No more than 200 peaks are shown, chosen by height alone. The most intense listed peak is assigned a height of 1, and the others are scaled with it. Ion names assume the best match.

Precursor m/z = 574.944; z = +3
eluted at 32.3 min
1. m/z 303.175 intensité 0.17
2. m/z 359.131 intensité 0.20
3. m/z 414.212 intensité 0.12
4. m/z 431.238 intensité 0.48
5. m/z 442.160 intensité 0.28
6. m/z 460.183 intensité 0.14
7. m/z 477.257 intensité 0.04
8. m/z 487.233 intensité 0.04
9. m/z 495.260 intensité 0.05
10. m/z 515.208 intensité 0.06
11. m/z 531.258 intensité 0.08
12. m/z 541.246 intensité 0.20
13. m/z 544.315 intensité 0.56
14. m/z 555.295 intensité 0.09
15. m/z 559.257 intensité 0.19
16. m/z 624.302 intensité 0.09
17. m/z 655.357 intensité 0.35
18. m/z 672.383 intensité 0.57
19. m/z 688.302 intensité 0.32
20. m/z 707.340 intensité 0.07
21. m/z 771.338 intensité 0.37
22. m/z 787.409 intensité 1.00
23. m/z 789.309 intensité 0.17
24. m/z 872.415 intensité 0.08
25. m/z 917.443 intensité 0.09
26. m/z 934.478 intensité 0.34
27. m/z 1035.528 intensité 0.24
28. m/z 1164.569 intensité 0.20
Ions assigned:
m/z 303.18: y2 +QR
m/z 431.24: y3 +Q
m/z 544.32: y4 +L
m/z 672.38: y5 +Q
m/z 787.41: y6 +D
m/z 934.48: y7 +F
m/z 1035.53: y8 +T
m/z 1164.57: y9 +E
m/z 460.18: b5
m/z 559.26: b6 +V
m/z 688.30: b7 +E
m/z 414.21: y3-NH3
m/z 655.36: y5-NH3
m/z 917.44: y7-NH3
m/z 541.25: b6-H2O
m/z 771.34: b8-H2O
m/z 531.26: a6
Putative peptide: P(ox)GGMTVETFDQLQQR (60%); alternatively PGGM(ox)TVETFDQLQQR (35%)
These differ only in where the modification sits.
Protein: Large ribosomal subunit protein uL13c (RPL13, Q9SYL9) | Protein positions: 171-185 | Taxon: Arabidopsis thaliana | Measured neutral mass: 1721.810 Da

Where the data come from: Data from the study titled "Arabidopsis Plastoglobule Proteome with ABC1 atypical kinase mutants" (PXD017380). Taxon: Arabidopsis thaliana. Experimental condition: strain: Col-0; time: 2.5 weeks growth; medium: soil, 16 hour photoperiod. The protein sample was treated with trypsin for digestion. Which instrument? Q Exactive.